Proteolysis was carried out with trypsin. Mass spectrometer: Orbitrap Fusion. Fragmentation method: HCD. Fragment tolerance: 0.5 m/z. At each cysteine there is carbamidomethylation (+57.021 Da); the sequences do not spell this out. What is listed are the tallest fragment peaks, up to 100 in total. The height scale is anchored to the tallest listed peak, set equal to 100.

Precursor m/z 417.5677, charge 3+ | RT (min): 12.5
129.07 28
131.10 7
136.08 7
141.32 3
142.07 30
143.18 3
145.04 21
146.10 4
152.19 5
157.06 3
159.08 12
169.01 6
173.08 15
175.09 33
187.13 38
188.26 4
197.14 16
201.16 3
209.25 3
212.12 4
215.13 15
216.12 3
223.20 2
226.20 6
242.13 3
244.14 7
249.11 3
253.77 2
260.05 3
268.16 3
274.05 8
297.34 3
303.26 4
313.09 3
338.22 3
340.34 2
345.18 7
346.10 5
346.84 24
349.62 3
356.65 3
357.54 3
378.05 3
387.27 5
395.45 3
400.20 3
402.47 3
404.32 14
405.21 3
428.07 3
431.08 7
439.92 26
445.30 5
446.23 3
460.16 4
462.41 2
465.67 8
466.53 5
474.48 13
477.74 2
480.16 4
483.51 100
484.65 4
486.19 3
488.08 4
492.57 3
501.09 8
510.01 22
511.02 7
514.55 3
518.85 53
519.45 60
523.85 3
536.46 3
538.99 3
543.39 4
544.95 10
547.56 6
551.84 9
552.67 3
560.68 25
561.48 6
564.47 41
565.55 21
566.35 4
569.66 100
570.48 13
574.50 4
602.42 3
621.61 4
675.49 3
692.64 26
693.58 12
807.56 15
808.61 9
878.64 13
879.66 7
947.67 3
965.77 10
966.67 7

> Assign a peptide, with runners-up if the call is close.
ITASADKFNKR
Chance of being right: 0.99

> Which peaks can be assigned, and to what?
y1: 175.09
y2: 303.26
y4: 564.47
y5: 692.64
y5^2: 346.84
y6: 807.56
y6^2: 404.32
y7: 878.64
y7^2: 439.92
y8: 965.77
y8^2: 483.51
y9^2: 518.85
y10^2: 569.66
b2: 215.13
y9-18^2: 510.01
b2-18: 197.14
a2: 187.13
y5 13C: 693.58
y6 13C: 808.61
y7 13C: 879.66
y8 13C: 966.67

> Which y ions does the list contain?
y1, y2, y4, y5, y6, y7, y8, y9 and y10.

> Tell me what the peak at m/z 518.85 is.
The ion at m/z 518.85 is y9^2, corresponding to the last 9 residues (ASADKFNKR), charge 2+.